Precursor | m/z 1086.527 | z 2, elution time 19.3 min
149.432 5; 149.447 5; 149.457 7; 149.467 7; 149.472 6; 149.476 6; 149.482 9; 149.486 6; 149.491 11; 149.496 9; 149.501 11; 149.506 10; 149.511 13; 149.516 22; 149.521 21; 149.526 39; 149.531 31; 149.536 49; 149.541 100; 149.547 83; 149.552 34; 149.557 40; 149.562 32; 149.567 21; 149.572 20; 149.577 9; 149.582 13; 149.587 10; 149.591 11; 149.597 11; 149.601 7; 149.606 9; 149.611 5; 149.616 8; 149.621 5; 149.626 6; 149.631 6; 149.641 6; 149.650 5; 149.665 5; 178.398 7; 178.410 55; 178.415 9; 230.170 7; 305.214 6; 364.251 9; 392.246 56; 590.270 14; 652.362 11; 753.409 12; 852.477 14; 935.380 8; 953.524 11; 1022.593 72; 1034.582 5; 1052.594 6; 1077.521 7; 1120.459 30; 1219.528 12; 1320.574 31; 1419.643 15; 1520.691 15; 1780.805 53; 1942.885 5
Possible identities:
  (tmtpro)-SPYTVTVGQAC(cam)NPSAC(cam)R, 99%
Calculated mass: 2171.0424 Da
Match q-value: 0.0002
Organism: Homo sapiens
Precursor neutral mass: 2171.039 Da
Ions assigned: 392.246 -> b1; 1780.805 -> y16; 1320.574 -> y12; 1120.459 -> y10; 1419.643 -> y13; 1520.691 -> y14; 590.270 -> y5; 852.477 -> b5; 753.409 -> b4; 1219.528 -> y11; 652.362 -> b3; 953.524 -> b6; 364.251 -> a1; 935.380 -> y8; 1077.521 -> precursor-H2O 2+; 305.214 -> intact tag; 1052.594 -> b7; 1034.582 -> b7-H2O

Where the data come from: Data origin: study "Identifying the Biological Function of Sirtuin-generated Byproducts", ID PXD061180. The sample is from Homo sapiens. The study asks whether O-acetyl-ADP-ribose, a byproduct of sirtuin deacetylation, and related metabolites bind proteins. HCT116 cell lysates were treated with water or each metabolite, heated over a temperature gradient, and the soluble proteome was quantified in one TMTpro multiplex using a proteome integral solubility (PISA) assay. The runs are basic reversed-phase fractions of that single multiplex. Proteolysis was carried out with trypsin. Spectra from Orbitrap Fusion Lumos, fragmentation method HCD.